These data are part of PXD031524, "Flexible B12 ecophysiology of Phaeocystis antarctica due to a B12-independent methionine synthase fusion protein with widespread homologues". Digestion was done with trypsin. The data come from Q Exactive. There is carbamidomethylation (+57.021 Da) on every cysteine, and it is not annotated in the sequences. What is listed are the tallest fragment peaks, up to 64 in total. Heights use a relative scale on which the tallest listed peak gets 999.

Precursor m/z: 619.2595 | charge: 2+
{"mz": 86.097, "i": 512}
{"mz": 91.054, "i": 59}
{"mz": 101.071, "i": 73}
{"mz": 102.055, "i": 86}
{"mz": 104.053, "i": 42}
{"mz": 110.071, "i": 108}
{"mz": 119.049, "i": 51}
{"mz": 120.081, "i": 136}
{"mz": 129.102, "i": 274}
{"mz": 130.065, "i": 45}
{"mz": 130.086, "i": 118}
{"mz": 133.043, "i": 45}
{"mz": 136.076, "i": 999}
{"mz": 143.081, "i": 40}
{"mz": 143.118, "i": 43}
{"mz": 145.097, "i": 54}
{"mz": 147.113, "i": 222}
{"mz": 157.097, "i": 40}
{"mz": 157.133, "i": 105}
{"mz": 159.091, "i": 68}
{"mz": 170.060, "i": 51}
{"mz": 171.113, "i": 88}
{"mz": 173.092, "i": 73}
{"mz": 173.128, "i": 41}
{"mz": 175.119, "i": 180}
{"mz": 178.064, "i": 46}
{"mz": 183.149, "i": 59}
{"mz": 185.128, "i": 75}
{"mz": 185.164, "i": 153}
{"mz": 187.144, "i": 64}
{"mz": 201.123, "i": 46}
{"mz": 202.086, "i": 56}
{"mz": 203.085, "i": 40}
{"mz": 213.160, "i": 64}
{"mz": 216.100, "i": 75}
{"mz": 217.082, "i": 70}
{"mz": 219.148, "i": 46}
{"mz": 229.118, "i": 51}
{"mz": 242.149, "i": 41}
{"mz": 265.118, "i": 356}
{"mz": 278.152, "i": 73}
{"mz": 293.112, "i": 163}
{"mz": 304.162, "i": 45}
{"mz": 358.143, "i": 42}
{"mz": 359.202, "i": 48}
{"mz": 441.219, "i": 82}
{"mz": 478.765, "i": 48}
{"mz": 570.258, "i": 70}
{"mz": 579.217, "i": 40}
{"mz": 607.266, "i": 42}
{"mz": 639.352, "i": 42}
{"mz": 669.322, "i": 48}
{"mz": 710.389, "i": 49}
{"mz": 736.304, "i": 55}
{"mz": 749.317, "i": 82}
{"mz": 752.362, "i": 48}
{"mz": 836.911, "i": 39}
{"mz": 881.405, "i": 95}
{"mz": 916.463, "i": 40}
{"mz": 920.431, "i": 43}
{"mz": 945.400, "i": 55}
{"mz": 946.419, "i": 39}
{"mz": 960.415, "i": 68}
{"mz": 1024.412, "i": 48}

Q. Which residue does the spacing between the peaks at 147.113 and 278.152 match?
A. The residue matching the gap of 131.039 is methionine (M), residue mass 131.040.

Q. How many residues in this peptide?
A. It contains 9 residues.

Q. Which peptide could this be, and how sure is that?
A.
  YEEM[Oxidation]VEYMK - 99%

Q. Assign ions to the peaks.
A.
immonium E 102.055
immonium M 104.053
y1-H2O 129.102
y1-NH3 130.086
immonium Y 136.076
y1 147.113
a2 265.118
y2 278.152
b2 293.112
y3 441.219
y4 570.258
y5 669.322
y6-CH4SO 752.362
y7-CH4SO 881.405
y7 945.400

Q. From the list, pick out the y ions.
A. y1, y2, y3, y4, y5 and y7.

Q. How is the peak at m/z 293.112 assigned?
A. Identity of m/z 293.112: b2 - the first 2 residues (YE), charge 1+.